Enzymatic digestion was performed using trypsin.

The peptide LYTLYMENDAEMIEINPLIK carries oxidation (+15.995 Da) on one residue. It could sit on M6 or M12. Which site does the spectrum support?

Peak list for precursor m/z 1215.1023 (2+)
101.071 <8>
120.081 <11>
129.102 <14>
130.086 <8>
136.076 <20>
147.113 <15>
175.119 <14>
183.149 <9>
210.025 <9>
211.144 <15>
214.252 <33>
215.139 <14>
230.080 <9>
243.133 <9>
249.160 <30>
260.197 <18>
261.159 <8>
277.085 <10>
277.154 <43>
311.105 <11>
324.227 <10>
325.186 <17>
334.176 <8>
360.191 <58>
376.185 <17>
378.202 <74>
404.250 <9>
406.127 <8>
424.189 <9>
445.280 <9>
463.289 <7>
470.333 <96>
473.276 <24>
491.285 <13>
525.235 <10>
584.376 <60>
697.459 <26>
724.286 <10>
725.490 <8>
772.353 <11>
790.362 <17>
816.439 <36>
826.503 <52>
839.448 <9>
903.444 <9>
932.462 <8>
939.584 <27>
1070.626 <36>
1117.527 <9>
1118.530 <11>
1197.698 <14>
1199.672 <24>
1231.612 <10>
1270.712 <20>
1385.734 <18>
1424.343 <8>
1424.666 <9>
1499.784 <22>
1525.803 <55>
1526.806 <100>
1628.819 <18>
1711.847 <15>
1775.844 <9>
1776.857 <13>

It is M6, and not M12, that fits y9 at 1070.626, y10 at 1199.672 and y13 at 1499.784. The modification is on M6: LYTLYM[+15.9949]ENDAEMIEINPLIK.

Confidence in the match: almost certain, 99%
Peak labels: 470.333 is y4 | 378.202 is b3 | 584.376 is y5 | 360.191 is b3-H2O | 826.503 is y7 | 277.154 is b2 | 1070.626 is y9 | 249.160 is a2 | 939.584 is y8 | 697.459 is y6 | 1199.672 is y10 | 473.276 is b4-H2O | 1499.784 is y13 | 1270.712 is y11 | 136.076 is Imm-Y | 1628.819 is y14 | 260.197 is y2 | 1385.734 is y12 | 325.186 is INP internal | 147.113 is y1 | 1711.847 is y15-CH4SO | 211.144 is PL internal | 129.102 is y1-H2O | 215.139 is TL internal | 1776.857 is y15 isotope | 491.285 is b4 | 311.105 is YM[+15.9949] internal | 277.085 is M[+15.9949]E internal | 525.235 is TLYM[+15.9949] internal | 324.227 is PLI internal | 424.189 is LYM[+15.9949] internal | 1775.844 is y15 | 183.149 is PL-CO internal | 243.133 is IE internal | 130.086 is y1-NH3 | 463.289 is a4